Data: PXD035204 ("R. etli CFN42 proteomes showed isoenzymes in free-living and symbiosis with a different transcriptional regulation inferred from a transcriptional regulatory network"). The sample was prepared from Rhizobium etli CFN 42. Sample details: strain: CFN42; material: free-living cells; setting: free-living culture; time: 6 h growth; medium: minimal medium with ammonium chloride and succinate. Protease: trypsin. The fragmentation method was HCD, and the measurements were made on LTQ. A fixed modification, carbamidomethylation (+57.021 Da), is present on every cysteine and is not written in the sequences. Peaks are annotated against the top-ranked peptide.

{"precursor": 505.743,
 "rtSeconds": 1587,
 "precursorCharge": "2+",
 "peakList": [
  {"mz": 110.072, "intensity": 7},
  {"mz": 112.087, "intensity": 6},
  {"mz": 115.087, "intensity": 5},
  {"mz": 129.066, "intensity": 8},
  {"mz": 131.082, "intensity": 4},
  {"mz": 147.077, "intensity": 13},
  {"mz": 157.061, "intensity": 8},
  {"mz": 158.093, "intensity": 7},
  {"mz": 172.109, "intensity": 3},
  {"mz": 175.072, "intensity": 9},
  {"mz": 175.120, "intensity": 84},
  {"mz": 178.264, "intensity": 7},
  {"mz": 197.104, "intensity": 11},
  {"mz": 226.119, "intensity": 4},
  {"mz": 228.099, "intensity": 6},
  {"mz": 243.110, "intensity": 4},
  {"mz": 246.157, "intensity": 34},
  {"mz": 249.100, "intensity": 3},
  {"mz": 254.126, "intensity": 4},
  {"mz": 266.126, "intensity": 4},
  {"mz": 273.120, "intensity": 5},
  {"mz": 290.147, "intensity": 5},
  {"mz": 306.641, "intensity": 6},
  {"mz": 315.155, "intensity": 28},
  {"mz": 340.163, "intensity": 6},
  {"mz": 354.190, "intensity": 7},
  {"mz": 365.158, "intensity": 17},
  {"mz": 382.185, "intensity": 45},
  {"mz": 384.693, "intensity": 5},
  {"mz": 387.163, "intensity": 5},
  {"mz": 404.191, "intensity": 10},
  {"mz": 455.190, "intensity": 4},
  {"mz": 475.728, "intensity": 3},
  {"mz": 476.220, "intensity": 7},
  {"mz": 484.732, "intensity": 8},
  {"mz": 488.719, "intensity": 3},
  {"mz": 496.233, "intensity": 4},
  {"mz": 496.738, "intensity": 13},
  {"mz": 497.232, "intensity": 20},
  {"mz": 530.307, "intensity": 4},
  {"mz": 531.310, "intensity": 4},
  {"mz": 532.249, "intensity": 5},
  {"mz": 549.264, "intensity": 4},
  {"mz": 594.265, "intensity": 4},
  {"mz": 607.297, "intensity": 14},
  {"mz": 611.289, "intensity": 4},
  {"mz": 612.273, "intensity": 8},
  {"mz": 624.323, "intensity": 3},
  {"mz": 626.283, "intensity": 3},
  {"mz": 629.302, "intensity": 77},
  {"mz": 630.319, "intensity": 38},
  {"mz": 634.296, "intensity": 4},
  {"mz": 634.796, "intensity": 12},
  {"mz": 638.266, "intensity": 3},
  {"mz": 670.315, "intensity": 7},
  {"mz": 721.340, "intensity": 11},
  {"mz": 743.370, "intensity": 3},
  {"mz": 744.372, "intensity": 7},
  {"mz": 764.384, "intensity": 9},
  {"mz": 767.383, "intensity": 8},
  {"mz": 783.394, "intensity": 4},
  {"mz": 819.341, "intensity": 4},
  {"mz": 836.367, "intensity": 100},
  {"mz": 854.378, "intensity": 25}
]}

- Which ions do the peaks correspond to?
  175.120 y1; 290.147 y2; 404.191 y3; 532.249 y4; 629.302 y5; 315.155 y5^2; 382.185 b4; 607.297 b6; 721.340 b7; 836.367 b8; 158.093 y1-NH3; 273.120 y2-NH3; 387.163 y3-NH3; 611.289 y5-H2O; 612.273 y5-NH3; 306.641 y5-NH3^2; 384.693 y6-NH3^2; 365.158 b4-NH3; 819.341 b8-NH3; 354.190 a4; 496.738 parent-H2O^2; 497.232 parent-NH3^2; 226.119 internal PQ; 243.110 internal QN; 340.163 internal PQN; 455.190 internal PQND; 112.087 imm(R-NH3)

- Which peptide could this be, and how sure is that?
  [Gln->pyro-Glu]-QGGRPQNDR
Conf.: 99%
Competing matches: none close

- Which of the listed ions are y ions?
  y1, y2, y3, y4 and y5.